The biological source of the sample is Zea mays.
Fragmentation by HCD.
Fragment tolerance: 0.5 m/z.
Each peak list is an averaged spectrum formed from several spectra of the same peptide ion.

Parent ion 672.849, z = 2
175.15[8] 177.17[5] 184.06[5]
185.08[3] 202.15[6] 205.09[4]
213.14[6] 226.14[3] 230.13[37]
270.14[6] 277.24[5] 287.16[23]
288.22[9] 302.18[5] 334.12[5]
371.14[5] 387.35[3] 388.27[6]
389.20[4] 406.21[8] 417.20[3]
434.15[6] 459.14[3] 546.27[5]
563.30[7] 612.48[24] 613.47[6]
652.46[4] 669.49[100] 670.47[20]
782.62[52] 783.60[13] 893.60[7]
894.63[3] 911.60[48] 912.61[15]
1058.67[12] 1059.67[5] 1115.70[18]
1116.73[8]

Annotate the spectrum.
175.15 = y1+ | 387.35 = y3+ | 612.48 = y5+ | 669.49 = y6+ | 782.62 = y7+ | 911.60 = y8+ | 1058.67 = y9+ | 1115.70 = y10+ | 230.13 = b2+ | 287.16 = b3+ | 434.15 = b4+ | 563.30 = b5+ | 652.46 = y6-NH3+ | 893.60 = y8-H2O+ | 213.14 = b2-NH3+ | 270.14 = b3-NH3+ | 417.20 = b4-NH3+ | 546.27 = b5-NH3+ | 202.15 = a2+ | 406.21 = a4+ | 613.47 = y5+ iso1 | 670.47 = y6+ iso1 | 783.60 = y7+ iso1 | 912.61 = y8+ iso1 | 1059.67 = y9+ iso1 | 1116.73 = y10+ iso1

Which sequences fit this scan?
NDGFEIGPQVLR
ID confidence: high
Alternatives: nothing close